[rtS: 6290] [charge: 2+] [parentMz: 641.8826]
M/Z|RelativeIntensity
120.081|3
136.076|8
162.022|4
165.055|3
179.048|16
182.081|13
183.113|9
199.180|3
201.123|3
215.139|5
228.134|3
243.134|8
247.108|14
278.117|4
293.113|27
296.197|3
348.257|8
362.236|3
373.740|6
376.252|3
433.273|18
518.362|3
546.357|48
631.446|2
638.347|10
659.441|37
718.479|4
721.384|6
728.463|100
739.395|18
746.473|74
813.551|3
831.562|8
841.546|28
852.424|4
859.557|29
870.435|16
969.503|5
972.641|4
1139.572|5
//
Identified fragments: 182.081 = y1+ +Y; 362.236 = b1+ +[TMTpro]-G; 433.273 = b2+ +A; 546.357 = b3+ +L; 659.441 = b4+ +L; 746.473 = b5+ +S; 859.557 = b6+ +L; 972.641 = b7+ +I; 293.113 = y2-H2O+; 728.463 = b5-H2O+; 841.546 = b6-H2O+; 518.362 = a3+; 631.446 = a4+; 718.479 = a5+; 831.562 = a6+; 183.113 = internal LS-H2O; 201.123 = internal LS; 215.139 = internal IE-CO; 243.134 = internal IE; 136.076 = Y immonium
Suggested sequence: [TMTpro]-GALLSLIEY, probability 0.99
PTMs: a TMTpro tag on the N-terminus; Molecular formula: C54[13C]7H100N10[15N]2O17; Share of listed intensity explained: 76%; Source protein: Glutamate receptor 2 (Gria2, P19491); Measured neutral mass: 1281.751 Da

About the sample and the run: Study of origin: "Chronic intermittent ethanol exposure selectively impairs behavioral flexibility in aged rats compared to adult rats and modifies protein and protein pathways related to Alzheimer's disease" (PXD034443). The analysed material came from Rattus norvegicus. Conditions of this sample: material: hippocampus; time: aged (70 weeks old at start); tmt mix: ethanol gavage and water gavage rats; fraction: 11. Proteins were proteolysed with trypsin. The instrument was Q Exactive HF.